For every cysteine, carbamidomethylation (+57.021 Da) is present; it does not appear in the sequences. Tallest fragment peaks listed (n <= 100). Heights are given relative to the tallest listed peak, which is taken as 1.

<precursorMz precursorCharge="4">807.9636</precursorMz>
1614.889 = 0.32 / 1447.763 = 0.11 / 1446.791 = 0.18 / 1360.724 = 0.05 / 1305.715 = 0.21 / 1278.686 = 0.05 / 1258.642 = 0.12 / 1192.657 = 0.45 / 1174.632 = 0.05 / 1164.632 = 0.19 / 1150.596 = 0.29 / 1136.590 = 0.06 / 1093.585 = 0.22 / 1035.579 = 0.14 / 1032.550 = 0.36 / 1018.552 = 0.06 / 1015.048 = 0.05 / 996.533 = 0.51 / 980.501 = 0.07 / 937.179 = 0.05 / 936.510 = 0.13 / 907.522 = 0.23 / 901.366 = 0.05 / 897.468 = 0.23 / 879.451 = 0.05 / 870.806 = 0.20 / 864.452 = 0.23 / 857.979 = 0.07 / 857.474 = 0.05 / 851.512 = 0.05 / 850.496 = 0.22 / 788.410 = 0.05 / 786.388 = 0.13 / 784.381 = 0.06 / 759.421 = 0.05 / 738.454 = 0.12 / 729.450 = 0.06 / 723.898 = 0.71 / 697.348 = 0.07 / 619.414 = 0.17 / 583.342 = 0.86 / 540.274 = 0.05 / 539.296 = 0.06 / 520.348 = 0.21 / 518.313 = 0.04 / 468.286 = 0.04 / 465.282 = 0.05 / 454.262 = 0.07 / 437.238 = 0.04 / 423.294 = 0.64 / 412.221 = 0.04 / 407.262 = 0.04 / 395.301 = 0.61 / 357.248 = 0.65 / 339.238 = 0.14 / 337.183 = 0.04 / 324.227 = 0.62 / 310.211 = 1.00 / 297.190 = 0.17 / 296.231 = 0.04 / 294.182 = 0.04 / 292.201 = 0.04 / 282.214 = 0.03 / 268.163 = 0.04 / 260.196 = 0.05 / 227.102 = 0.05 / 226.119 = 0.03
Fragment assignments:
internal GPA 226.119
internal PE 227.102
y2 260.196
internal VPA 268.163
a3 282.214
b3-H2O 292.201
internal PVP 294.182
internal PAK 297.190
b3 310.211
internal PII 324.227
internal PAPA 337.183
y3-H2O 339.238
y3 357.248
a4 395.301
internal IPVP 407.262
b4 423.294
internal PEPL 437.238
y9^2 454.262
internal PAPAK 465.282
b5 520.348
internal PAKDQ 540.274
y5 583.342
b6 619.414
internal PLKDQD 697.348
y14^2 723.898
y15^2 759.421
y8 850.496
y17^2 857.474
y17^2 isotope 857.979
y25^3 870.806
y9 907.522
y20^2 1015.048
y10-NH3 1018.552
y10 1035.579
y22^2 1136.590
y11 1150.596
y25^2 1305.715
y14 1446.791
y16 1614.889
Candidate: VPIIPVPLKDQDSLVPAPAKDQGPAVPEPLK (confident, 99%)
PTMs: none; Chemical formula: C149H246N36O43; Error: +2.6 ppm; Bonds covered: 17 of 30; Observed mass: 3227.825 Da

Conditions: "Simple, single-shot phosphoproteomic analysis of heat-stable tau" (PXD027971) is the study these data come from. Organisms in this study: Macaca mulatta and Rattus norvegicus. Sample details: material: dorsolateral prefrontal cortex; time: 28.6 years of age; age group: aged; extract: heat-stable fraction, total lysate (unenriched). Proteolysis: trypsin. The instrument used was Q Exactive.